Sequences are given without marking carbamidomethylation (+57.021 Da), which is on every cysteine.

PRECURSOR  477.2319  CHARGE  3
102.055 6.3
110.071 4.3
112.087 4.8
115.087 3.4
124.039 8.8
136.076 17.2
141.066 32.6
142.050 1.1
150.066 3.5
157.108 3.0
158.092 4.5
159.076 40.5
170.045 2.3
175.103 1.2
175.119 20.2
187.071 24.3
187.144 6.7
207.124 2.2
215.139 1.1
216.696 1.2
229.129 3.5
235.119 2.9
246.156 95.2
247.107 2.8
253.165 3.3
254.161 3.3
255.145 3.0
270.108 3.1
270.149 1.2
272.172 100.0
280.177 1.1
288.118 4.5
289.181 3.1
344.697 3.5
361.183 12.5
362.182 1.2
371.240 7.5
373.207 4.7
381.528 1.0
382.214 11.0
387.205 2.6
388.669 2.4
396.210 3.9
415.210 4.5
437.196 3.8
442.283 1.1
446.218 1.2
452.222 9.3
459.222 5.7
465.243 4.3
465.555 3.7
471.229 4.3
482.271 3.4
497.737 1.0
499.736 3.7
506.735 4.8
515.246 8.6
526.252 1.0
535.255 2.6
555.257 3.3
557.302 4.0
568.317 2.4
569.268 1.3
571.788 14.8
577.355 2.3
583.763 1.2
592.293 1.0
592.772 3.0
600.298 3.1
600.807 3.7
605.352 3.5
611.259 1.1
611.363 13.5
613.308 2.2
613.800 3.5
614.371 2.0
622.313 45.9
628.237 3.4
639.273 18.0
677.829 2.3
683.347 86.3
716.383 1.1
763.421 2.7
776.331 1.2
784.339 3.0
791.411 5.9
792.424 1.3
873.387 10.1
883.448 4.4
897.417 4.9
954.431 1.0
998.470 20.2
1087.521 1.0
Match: GETIRPHYDDAR, confident
Modifications: none
Calculated monoisotopic mass: 1428.6746 Da
Share of listed intensity explained: 53%
Backbone bonds with an ion: 9 of 11
Species: Frankia alni
Observed mass: 1428.674 Da
Annotation:
E immonium	102.06
H immonium	110.07
R-NH3 immonium	112.09
Y immonium	136.08
y1-H2O	157.11
y1-NH3	158.09
a2	159.08
y1	175.12
b2	187.07
int TI-CO	187.14
int PH-CO	207.12
int TI	215.14
y2-NH3	229.13
int PH	235.12
y2	246.16
int RP	254.16
b3-H2O	270.11
b5-H2O 2+	270.15
b3	288.12
y3	361.18
int TIR	371.24
y9 3+	381.53
b7-H2O 2+	387.21
y6 2+	388.67
b7 2+	396.21
y10 3+	415.21
y7 2+	437.20
precursor-H2O 3+	471.23
y8-NH3 2+	506.74
y8 2+	515.25
b9-H2O 2+	526.25
b9 2+	535.26
b5	557.30
y9 2+	571.79
b10-H2O 2+	583.76
b10 2+	592.77
y10-H2O 2+	613.31
y10-NH3 2+	613.80
y10 2+	622.31
int PHYDD	628.24
y5	639.27
y11-H2O 2+	677.83
a7	763.42
y6	776.33
b7	791.41
y7	873.39

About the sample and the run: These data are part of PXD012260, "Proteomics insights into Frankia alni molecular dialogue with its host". Sample from Frankia alni ACN14a. Proteomic profiling of the nitrogen-fixing actinobacterium Frankia alni ACN14a to define proteins involved in its molecular dialogue with its actinorhizal plant host. Recorded for this sample: strain: ACN14a. The protein sample was treated with trypsin for digestion. Tandem mass spectra were obtained on Q Exactive.